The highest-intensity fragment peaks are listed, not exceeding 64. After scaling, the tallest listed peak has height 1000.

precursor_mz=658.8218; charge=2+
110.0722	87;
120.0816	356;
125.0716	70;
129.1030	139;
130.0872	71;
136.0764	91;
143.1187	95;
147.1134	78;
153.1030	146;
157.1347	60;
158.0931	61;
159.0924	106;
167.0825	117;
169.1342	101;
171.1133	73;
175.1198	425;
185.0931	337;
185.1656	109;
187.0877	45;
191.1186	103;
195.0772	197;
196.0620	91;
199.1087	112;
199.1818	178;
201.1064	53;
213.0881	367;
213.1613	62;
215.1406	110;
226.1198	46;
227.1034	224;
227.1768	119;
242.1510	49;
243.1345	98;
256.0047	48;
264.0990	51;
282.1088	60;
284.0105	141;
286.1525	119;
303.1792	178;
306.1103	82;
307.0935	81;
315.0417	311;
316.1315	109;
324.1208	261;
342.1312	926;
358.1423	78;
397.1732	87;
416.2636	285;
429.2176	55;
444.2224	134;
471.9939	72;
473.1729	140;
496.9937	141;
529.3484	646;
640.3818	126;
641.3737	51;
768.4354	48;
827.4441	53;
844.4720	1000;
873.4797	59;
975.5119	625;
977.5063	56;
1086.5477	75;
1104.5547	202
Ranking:
  DPEMWELLQR, 0.99
Chemical formula: C58H89N15O18S | Calculated monoisotopic mass: 1315.6231 Da | Precursor mass error: +4.5 ppm | Cleavages seen: 7 of 9 | Protein match: Serine hydroxymethyltransferase, mitochondrial (SHMT2, P34897) | Protein's organism: Homo sapiens | Residues the ladder does not order: D1-P2, W5-E6
Peak annotations: 175.1198 y1 | 303.1792 y2 | 416.2636 y3 | 529.3484 y4 | 844.4720 y6 | 975.5119 y7 | 1104.5547 y8 | 213.0881 b2 | 342.1312 b3 | 473.1729 b4 | 158.0931 y1-NH3 | 286.1525 y2-NH3 | 640.3818 y5-H2O | 827.4441 y6-NH3 | 1086.5477 y8-H2O | 195.0772 b2-H2O | 324.1208 b3-H2O | 185.0931 a2 | 199.1087 int PE-CO | 199.1818 int LL-CO | 215.1406 int EL-CO | 227.1034 int PE | 227.1768 int LL | 242.1510 int LQ | 243.1345 int EL | 316.1315 int WE | 358.1423 int PEM | 429.2176 int WEL | 159.0924 imm(W)

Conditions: Material from Homo sapiens was analysed. Fragmentation method: HCD.